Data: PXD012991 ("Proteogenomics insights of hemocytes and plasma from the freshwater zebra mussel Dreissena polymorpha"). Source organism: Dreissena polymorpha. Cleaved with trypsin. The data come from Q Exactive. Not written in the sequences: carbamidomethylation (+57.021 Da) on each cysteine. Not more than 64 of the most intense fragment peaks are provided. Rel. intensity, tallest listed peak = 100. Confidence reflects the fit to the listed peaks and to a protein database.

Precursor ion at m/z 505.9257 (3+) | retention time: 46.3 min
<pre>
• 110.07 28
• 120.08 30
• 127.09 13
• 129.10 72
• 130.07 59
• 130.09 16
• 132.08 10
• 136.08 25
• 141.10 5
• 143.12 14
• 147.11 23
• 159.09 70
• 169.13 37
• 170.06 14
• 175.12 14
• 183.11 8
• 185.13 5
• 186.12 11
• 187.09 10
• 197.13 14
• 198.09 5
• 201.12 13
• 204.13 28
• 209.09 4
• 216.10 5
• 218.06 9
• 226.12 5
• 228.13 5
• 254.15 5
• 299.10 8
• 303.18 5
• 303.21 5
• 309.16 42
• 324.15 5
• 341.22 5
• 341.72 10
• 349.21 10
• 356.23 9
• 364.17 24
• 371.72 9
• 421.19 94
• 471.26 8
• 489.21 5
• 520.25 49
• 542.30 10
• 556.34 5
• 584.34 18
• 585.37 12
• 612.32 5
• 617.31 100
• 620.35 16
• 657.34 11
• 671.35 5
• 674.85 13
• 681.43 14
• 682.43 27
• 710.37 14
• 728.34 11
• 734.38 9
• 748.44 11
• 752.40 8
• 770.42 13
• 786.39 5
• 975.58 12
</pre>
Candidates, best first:
* LDKGGLWEPVGCGK: 99%
Mods: only the fixed ones; Molecular formula: C67H106N18O20S; Theoretical neutral mass: 1514.7551 Da; Error: +0.1 ppm; Bonds covered: 9 of 13; Protein match: C-type lectin domain-containing protein (DPMN_159138, A0A9D4IMM0); Position in protein: 133-146; Organism: Dreissena polymorpha; Observed mass: 1514.755 Da; Residues the ladder does not order: L1-G5
Assigned peaks:
y1 +K: 147.11
y2 +G: 204.13
y3 +C: 364.17
y4 +G: 421.19
y5 +V: 520.25
y6 +P: 617.31
y6(2+): 309.16
b5: 471.26
b6 +L: 584.34
b7 +W: 770.42
y1-H2O: 129.10
y1-NH3: 130.09
y2-H2O: 186.12
y7-H2O: 728.34
b7-H2O: 752.40
a2: 201.12
a6: 556.34
int PV-CO: 169.13
int PV: 197.13
int GC: 218.06
int GGL: 228.13
int PVG: 254.15
int KGGL: 356.23
Imm-W: 159.09